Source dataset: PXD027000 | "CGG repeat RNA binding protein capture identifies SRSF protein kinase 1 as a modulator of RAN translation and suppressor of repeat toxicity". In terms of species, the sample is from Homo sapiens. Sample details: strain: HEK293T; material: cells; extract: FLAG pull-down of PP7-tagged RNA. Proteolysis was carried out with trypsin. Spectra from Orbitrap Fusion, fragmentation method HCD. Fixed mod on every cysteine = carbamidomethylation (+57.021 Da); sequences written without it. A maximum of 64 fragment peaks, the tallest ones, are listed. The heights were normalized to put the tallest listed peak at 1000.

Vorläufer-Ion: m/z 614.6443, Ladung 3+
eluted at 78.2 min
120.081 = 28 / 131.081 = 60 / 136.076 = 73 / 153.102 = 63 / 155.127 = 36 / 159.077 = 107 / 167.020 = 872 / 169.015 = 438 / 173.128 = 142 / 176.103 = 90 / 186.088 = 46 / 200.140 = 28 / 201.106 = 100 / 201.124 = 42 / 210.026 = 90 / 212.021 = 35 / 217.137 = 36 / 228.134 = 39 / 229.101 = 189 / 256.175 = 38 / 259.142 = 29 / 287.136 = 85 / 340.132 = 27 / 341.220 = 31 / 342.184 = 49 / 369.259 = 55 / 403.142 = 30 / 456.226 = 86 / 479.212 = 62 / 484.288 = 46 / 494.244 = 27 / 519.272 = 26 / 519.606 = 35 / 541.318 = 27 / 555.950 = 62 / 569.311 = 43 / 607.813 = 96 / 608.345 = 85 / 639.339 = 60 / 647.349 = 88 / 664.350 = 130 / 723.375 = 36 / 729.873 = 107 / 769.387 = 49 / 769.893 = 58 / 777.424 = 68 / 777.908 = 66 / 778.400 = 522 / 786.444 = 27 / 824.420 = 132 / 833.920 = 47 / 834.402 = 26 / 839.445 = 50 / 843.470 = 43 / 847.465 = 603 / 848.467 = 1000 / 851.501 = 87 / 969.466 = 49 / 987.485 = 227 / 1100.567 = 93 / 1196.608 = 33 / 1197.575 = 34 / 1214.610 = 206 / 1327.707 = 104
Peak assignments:
| m/z | ion |
|---|---|
| 155.127 | y1 |
| 608.345 | y5 |
| 723.375 | y6 |
| 824.420 | y7 |
| 987.485 | y8 |
| 494.244 | y8++ |
| 1100.567 | y9 |
| 1214.610 | y10 |
| 607.813 | y10++ |
| 1327.707 | y11 |
| 664.350 | y11++ |
| 729.873 | y12++ |
| 778.400 | y13++ |
| 159.077 | b2 |
| 287.136 | b3 |
| 969.466 | y8-H2O |
| 1196.608 | y10-H2O |
| 1197.575 | y10-NH3 |
| 769.387 | y13-H2O++ |
| 769.893 | y13-NH3++ |
| 833.920 | y14-NH3++ |
| 131.081 | a2 |
| 259.142 | a3 |
| 341.220 | int. INL |
| 342.184 | int. PMI |
| 456.226 | int. PMIN |
| 569.311 | int. PMINL |
| 136.076 | imm Y |
Proposed sequence: TGQPMINLYTDR(+10)ETGK(+8)
Estimated probability: 99%
Mods: a heavy SILAC label on R12 and a heavy SILAC label on K16 | Explained intensity: 36% | Cleavages seen: 11 of 15 | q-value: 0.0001 | Stretches of unproven order: T1-G2, R12-G15